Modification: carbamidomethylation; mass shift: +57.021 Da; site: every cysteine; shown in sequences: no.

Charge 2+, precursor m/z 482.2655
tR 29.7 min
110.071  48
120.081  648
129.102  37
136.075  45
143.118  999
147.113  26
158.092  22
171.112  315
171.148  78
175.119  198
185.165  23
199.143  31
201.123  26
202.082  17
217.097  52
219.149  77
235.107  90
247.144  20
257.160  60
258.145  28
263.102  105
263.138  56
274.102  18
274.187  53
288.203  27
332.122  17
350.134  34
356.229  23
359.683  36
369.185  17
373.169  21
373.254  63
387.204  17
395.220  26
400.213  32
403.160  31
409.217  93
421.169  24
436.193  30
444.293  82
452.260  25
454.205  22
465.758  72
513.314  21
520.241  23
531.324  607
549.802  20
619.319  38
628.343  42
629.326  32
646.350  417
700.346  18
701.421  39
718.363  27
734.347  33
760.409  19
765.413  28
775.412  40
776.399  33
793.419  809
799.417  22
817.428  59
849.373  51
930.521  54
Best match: AVFDSAVVR
Posterior probability: 0.99
Lower-ranked matches: none
Modifications: none
Elemental formula: C43H70N12O13
Theoretical neutral mass: 962.5185 Da
Precursor mass error: -2.2 ppm
Matched intensity: 81%
Residues whose order the peaks leave open: A1-V2
Identified fragments:
110.071  48 <?>
120.081  648 <imm. F>
129.102  37 <?>
136.075  45 <?>
143.118  999 <a2>
147.113  26 <?>
158.092  22 <y1-NH3>
171.112  315 <b2>
171.148  78 <int. VV-CO>
175.119  198 <y1>
185.165  23 <?>
199.143  31 <int. VV>
201.123  26 <?>
202.082  17 <?>
217.097  52 <?>
219.149  77 <int. VF-CO>
235.107  90 <int. FD-CO>
247.144  20 <int. VF>
257.160  60 <y2-NH3>
258.145  28 <int. SAV>
263.102  105 <int. FD>
263.138  56 <?>
274.102  18 <int. DSA>
274.187  53 <y2>
288.203  27 <?>
332.122  17 <int. FDS-H2O>
350.134  34 <int. FDS>
356.229  23 <y3-NH3>
359.683  36 <?>
369.185  17 <?>
373.169  21 <int. DSAV>
373.254  63 <y3>
387.204  17 <?>
395.220  26 <?>
400.213  32 <?>
403.160  31 <?>
409.217  93 <?>
421.169  24 <int. FDSA>
436.193  30 <?>
444.293  82 <y4>
452.260  25 <?>
454.205  22 <?>
465.758  72 <?>
513.314  21 <y5-H2O>
520.241  23 <b5>
531.324  607 <y5>
549.802  20 <?>
619.319  38 <?>
628.343  42 <y6-H2O>
629.326  32 <y6-NH3>
646.350  417 <y6>
700.346  18 <?>
701.421  39 <?>
718.363  27 <?>
734.347  33 <?>
760.409  19 <?>
765.413  28 <?>
775.412  40 <y7-H2O>
776.399  33 <y7-NH3>
793.419  809 <y7>
799.417  22 <?>
817.428  59 <?>
849.373  51 <?>
930.521  54 <?>

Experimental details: Digestion enzyme: trypsin. Spectra were acquired by HCD fragmentation; the instrument was Q Exactive.